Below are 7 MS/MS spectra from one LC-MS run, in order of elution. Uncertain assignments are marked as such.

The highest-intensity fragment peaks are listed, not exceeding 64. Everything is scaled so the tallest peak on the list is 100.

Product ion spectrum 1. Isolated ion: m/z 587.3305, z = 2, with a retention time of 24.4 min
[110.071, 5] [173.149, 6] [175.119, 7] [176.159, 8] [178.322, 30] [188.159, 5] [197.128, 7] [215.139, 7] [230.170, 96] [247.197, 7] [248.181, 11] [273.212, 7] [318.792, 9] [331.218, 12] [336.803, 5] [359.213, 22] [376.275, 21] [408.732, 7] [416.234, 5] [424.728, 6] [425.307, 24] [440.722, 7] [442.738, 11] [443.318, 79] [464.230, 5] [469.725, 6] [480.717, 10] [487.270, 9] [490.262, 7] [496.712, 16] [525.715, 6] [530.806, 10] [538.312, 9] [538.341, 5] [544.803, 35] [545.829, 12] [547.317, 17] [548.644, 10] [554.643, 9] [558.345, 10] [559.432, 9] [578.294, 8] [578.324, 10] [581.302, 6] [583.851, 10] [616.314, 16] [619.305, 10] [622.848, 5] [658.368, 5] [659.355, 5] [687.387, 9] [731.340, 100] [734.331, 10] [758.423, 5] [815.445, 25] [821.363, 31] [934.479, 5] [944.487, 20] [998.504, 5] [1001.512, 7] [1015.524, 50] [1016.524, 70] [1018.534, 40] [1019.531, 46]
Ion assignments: y1 +R 175.119, y2 +R 331.218, y4 +NL 558.345, y5 +E 687.387, y6 +A 758.423, y7 +G 815.445, b1 +(+229.16)-E 359.213, b2 +G 416.234, b3 +A 487.270, b4 +E 616.314, prec-H2O^2+ 578.324, whole tag 230.170
Proposed peptide: (+229.16)-EGAENLRR [likely, 70%]
Observed mass: 1172.646 Da

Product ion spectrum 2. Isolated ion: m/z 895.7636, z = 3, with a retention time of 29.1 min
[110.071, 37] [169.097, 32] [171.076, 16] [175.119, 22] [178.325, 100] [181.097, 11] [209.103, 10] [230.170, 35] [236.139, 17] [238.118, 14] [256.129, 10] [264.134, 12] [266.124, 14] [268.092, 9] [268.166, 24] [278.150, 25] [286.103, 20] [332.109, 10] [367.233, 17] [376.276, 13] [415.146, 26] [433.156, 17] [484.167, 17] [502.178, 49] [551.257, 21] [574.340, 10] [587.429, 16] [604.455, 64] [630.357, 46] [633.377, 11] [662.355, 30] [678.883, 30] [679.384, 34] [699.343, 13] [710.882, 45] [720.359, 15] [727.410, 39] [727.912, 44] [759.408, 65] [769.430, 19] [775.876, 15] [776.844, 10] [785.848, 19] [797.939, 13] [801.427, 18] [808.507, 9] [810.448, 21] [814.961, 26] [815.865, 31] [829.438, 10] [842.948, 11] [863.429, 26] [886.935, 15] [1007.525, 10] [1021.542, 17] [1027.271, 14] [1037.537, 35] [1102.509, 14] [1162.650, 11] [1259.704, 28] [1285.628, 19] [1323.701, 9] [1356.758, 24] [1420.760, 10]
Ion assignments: y1 +R 175.119, y9 1323.701, y9^2+ 662.355, y10 +P 1420.760, y10^2+ 710.882, y11^2+ +P 759.408, b3 +(+42.01)-SSD 332.109, b4 +T 433.156, y8-CH4SO 1162.650, y9-CH4SO 1259.704, y9-CH4SO^2+ 630.357, y10-CH4SO 1356.758, y10-CH4SO^2+ 678.883, y11-CH4SO^2+ 727.410, b4-H2O 415.146, b5-H3PO4 502.178, PAV internal 268.166, PAVV internal 367.233, imm H 110.071, whole tag 230.170, y10-CH4SO^2+ 13C 679.384, y11-CH4SO^2+ 13C 727.912
Proposed peptide: (+42.01)-SSDTS(+79.97)PAVVTTPPPPSM(+15.99)PHK(+229.16)ER [toss-up, 40%] / (+42.01)-SSDTSPAVVTT(+79.97)PPPPSM(+15.99)PHK(+229.16)ER [long shot, 30%] / (+42.01)-SSDTSPAVVT(+79.97)TPPPPSM(+15.99)PHK(+229.16)ER [long shot, 15%]
The site of the modification is ambiguous.
Observed mass: 2684.269 Da

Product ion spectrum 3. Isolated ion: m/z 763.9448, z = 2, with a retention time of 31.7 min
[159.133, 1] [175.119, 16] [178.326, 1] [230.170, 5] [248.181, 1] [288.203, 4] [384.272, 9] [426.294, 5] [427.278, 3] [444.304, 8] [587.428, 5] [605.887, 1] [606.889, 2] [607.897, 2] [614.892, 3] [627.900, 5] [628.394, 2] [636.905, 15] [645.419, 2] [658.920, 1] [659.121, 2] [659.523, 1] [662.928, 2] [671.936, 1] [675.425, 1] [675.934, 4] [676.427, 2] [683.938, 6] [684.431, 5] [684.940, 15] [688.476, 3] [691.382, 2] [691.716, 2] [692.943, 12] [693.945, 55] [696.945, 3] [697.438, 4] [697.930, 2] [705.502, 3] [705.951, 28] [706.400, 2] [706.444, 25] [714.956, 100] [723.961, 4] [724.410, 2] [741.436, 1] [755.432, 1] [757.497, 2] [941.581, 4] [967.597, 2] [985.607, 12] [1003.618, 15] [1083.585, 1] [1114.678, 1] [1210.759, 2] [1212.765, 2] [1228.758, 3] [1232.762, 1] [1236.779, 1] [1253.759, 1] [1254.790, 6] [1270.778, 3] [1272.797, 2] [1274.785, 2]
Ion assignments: y1 +R 175.119, y3 +LR 444.304, b1 +(+229.16)-K(+229.16) 587.428, b2 +T 688.476, b5 +S(+79.97)LD 1083.585, y3-H2O 426.294, y3-NH3 427.278, y6-H3PO4 741.436, b3-H3PO4 757.497, b5-H3PO4 985.607, b7-H3PO4 1254.790, b7-H3PO4^2+ 627.900, prec-H3PO4^2+ 714.956, prec-NH3^2+ 755.432, whole tag 230.170
Proposed peptide: (+229.16)-K(+229.16)TS(+79.97)LDLRR [likely, 80%]
Observed mass: 1525.875 Da

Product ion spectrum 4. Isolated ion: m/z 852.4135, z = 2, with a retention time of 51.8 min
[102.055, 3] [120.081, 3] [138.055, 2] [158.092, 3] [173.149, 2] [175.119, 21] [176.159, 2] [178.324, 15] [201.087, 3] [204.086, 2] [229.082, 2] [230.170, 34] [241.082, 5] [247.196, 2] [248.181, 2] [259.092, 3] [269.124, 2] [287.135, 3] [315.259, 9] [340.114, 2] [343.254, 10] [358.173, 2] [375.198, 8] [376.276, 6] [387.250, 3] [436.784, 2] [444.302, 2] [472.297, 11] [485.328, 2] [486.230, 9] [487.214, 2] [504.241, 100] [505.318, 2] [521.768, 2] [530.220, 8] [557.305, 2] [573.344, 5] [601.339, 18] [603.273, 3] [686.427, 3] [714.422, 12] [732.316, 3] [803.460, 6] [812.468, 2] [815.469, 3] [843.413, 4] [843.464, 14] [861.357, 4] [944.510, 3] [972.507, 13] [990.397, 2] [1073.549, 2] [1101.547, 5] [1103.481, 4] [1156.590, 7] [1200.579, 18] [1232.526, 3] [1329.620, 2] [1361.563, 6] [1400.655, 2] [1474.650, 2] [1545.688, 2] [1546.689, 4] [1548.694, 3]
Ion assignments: y1 +R 175.119, y8 1103.481, y9 +E 1232.526, y10 +E 1361.563, b1 +(+229.16)-L 343.254, b2 +E 472.297, b3 +E 601.339, y1-NH3 158.092, a1 315.259, a2 444.302, a3 573.344, prec-H2O^2+ 843.413, imm E 102.055, whole tag 230.170
Proposed peptide: (+229.16)-LEEAVY(+79.97)RMMPR [long shot, 30%]
Observed mass: 1702.812 Da

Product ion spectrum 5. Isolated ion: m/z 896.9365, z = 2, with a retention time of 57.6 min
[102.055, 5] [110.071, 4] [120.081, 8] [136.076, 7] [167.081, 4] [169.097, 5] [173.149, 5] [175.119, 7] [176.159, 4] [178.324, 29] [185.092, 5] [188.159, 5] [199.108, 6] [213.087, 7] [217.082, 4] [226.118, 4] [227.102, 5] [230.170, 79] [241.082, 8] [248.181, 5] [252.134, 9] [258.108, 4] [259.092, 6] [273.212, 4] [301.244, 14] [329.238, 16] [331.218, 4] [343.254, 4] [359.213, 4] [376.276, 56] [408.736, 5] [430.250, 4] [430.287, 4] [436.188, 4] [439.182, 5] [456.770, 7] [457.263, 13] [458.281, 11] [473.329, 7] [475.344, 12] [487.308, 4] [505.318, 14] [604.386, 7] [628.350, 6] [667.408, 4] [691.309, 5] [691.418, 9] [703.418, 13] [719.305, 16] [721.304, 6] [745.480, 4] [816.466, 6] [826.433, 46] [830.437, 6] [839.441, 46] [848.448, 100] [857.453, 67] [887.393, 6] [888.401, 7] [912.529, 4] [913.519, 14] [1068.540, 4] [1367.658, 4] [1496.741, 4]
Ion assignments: y1 +K(+229.16) 376.276, y2 +E 505.318, y3 +V 604.386, y4 +S 691.418, b1 +(+229.16)-V 329.238, b2 +E 458.281, y2-H2O 487.308, b4-H3PO4 628.350, a1 301.244, a2 430.287, imm E 102.055, whole tag 230.170
Proposed peptide: (+229.16)-VETS(+79.97)C(+45.99)NLSVEK(+229.16) [toss-up, 50%] / (+229.16)-VET(+79.97)SC(+45.99)NLSVEK(+229.16) [toss-up, 40%]
The site of the modification is ambiguous.
Observed mass: 1791.858 Da

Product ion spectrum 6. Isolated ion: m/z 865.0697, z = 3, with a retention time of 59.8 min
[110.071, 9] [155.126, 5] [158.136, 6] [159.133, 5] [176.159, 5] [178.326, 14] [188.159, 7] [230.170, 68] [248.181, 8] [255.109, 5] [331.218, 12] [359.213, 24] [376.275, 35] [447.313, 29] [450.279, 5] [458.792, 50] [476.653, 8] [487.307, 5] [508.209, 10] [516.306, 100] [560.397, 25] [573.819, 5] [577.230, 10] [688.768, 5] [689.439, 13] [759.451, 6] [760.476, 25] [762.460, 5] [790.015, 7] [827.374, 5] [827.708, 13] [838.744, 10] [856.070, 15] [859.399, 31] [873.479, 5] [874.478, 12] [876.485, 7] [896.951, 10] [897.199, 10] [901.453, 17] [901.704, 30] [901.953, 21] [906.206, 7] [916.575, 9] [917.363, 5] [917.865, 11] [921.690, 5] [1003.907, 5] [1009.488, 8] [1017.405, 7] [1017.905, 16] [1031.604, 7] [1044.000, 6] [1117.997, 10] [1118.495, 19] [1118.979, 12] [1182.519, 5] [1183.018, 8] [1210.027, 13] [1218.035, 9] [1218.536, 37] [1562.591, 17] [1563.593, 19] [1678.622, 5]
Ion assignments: none
Proposed peptide: none found
Observed mass: 2592.187 Da

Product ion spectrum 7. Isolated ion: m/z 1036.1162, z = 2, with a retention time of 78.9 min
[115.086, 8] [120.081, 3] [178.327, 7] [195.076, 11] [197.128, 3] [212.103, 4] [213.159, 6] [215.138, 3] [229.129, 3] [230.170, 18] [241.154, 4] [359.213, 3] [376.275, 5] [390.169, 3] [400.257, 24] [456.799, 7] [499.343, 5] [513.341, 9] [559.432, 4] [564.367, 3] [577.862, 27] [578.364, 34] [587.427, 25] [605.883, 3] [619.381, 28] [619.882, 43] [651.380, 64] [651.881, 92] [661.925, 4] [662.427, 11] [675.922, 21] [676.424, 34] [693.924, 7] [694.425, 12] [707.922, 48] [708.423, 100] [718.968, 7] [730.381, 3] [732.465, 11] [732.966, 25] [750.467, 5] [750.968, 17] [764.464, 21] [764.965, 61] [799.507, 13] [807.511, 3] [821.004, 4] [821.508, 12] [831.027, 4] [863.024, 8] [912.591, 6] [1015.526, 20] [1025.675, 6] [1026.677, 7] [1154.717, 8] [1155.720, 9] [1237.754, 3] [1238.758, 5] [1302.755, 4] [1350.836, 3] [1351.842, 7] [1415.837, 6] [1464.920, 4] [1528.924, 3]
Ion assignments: none
Proposed peptide: not identified
Observed mass: 2070.218 Da

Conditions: Species sampled: Mus musculus. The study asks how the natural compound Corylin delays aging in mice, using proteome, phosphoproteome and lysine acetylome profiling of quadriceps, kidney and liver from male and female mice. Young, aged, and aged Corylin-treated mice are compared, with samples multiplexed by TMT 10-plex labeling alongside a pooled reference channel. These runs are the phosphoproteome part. Tissue proteins extracted, trypsin digested, TMT 10-plex labeled and pooled; acetyl-lysine immunoaffinity enrichment, then TiO2 phosphopeptide enrichment of flow-through; 2D nanoLC-MS/MS on Dionex UltiMate 3000 with Orbitrap Fusion Lumos, MS2 quantification. Enzyme used for proteolysis: trypsin. The instrument in this experiment was Orbitrap Fusion Lumos.